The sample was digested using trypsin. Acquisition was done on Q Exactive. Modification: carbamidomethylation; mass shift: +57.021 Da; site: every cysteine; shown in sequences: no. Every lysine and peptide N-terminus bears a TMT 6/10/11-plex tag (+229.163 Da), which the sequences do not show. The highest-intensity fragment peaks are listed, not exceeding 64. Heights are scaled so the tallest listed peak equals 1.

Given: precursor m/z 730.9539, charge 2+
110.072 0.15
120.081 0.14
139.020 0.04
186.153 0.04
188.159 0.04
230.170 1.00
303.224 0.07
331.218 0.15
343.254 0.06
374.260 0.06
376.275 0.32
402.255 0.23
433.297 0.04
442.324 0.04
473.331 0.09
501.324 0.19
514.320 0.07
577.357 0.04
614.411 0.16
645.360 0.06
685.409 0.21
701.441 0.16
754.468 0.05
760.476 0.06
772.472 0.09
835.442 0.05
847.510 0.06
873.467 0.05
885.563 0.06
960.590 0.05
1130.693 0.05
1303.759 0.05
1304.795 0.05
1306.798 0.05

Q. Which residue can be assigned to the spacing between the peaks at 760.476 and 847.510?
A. Spacing 87.034 -> serine (S), residue mass 87.032.

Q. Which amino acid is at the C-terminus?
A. Residue: lysine (K).

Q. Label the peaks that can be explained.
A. y1 (376.275), y5 (760.476), y6 (847.510), y7 (960.590), y9 (1130.693), b1 (331.218), b2 (402.255), b3 (501.324), b4 (614.411), b5 (701.441), b6 (772.472), b7 (885.563), b6-H2O (754.468), a1 (303.224), a2 (374.260), a3 (473.331), intact tag (230.170)

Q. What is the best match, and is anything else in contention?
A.
- TAVLSALAEK | very strong